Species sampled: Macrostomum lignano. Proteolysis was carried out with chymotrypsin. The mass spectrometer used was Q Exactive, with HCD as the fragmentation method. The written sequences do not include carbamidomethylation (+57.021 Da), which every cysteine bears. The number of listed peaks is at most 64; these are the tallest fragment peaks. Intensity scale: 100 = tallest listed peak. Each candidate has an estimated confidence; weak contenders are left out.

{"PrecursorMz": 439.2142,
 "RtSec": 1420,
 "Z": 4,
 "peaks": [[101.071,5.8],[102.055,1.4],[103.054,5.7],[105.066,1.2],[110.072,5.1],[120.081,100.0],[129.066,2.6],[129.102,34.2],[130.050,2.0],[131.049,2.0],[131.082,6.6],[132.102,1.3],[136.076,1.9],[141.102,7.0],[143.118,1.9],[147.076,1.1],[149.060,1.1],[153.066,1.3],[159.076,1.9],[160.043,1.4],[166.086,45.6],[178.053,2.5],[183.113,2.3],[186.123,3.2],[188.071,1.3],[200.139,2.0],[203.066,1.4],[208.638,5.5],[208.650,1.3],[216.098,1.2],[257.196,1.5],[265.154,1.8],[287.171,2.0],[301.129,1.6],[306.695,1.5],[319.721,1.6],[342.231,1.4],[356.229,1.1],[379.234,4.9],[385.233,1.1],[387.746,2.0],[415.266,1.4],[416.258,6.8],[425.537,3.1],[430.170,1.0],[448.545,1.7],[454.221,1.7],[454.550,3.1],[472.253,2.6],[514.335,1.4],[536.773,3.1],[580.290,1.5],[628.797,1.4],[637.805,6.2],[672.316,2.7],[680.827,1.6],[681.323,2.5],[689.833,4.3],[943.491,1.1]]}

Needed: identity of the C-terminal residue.
It is phenylalanine (F).

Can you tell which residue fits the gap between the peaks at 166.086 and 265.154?
Observed difference: 99.068. Matching residue: valine (V). Residue mass: 99.068.

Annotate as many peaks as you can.
imm(F) at 120.08, y1 at 166.09, a2 at 131.08, b11++ at 637.81, imm(Q) at 101.07, imm(H) at 110.07, b11+++ at 425.54, b9++ at 536.77, b12+++ at 454.55, b12-H2O++ at 672.32, b8++ at 472.25, b12++ at 681.32, AK internal at 200.14, b3 at 287.17, imm(Y) at 136.08, b2 at 159.08, y2 at 265.15, YH internal at 301.13, KK internal at 257.20, b10++ at 580.29, SD internal at 203.07, b5 at 514.34, imm(E) at 102.06, b11-H2O++ at 628.80, b4 at 415.27, SQ internal at 216.10, b8 at 943.49, EYH internal at 430.17

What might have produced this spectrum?
SAKKVEYHESDSQVF
Certainty: very strong, 99%